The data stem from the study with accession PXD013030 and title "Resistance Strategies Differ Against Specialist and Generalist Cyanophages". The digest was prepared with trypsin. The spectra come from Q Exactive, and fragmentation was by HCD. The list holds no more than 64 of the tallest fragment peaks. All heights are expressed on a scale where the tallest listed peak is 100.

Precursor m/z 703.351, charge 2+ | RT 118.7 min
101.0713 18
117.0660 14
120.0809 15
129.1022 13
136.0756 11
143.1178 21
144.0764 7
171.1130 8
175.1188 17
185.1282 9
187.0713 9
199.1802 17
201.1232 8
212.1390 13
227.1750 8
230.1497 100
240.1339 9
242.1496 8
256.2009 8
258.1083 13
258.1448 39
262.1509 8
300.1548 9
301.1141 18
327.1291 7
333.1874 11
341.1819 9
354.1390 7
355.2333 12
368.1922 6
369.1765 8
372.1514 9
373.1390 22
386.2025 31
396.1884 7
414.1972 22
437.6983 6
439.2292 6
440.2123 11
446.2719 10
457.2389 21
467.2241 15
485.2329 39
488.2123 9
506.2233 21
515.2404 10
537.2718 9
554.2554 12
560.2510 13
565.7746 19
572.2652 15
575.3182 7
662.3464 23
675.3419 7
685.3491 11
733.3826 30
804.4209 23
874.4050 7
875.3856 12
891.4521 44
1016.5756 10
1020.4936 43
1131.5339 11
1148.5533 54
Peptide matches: {"(cam)-SLQESAASELASR": "45%"}
Annotation: 101.07: Imm-Q, 117.07: a1, 175.12: y1, 185.13: internal LA, 230.15: a2, 240.13: b2-H2O, 242.15: internal LQ, 258.11: internal QE, 258.14: b2, 262.15: y2, 333.19: y3, 368.19: b3-H2O, 369.18: b3-NH3, 386.20: b3, 446.27: y4, 515.24: b4, 565.77: y11-H2O++, 575.32: y5, 662.35: y6, 733.38: y7, 804.42: y8, 891.45: y9, 1020.49: y10, 1131.53: y11-NH3, 1148.55: y11